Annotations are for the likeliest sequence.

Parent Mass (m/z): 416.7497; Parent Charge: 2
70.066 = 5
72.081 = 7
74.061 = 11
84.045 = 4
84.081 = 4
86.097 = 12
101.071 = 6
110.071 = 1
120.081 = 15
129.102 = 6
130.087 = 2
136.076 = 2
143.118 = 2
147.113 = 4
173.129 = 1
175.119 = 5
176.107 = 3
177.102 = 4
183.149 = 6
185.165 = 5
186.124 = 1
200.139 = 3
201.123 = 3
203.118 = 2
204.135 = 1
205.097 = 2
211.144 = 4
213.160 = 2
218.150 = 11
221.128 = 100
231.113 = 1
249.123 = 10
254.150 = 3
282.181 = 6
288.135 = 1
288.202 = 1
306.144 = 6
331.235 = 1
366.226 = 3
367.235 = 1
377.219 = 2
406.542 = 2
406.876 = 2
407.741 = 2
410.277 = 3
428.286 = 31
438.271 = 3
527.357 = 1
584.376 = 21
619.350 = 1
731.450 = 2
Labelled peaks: 70.066 (P immonium), 72.081 (V immonium), 74.061 (a1), 84.081 (K-17 immonium), 86.097 (L/I immonium), 120.081 (F immonium), 129.102 (y1-18), 130.087 (y1-17), 147.113 (y1), 177.102 (internal FG-28), 183.149 (internal PI-28), 200.139 (y2-18), 201.123 (y2-17), 205.097 (internal FG), 211.144 (internal PI), 218.150 (y2), 221.128 (a2), 231.113 (b2-18), 249.123 (b2), 254.150 (internal GVP), 282.181 (internal PIA), 288.135 (b3-18), 306.144 (b3), 331.235 (y3), 366.226 (y7^2), 367.235 (internal GVPI), 407.741 (precursor-18^2), 410.277 (y4-18), 428.286 (y4), 527.357 (y5), 584.376 (y6), 731.450 (y7)
Sequence: TFGVPIAK
Confidence: 0.99
Other candidates: none close
Modified residues: none; Precursor mass error: -0.7 ppm; Bond coverage: 7 of 7; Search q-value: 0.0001; Organism: Psylliodes chrysocephalus; Precursor neutral mass: 831.485 Da

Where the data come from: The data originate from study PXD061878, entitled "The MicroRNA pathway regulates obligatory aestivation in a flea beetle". Source species: Psylliodes chrysocephalus. Conditions of this sample: material: whole body, adult females (pool of 4). The proteins were cleaved with trypsin. Mass spectrometer Q Exactive, fragmentation HCD.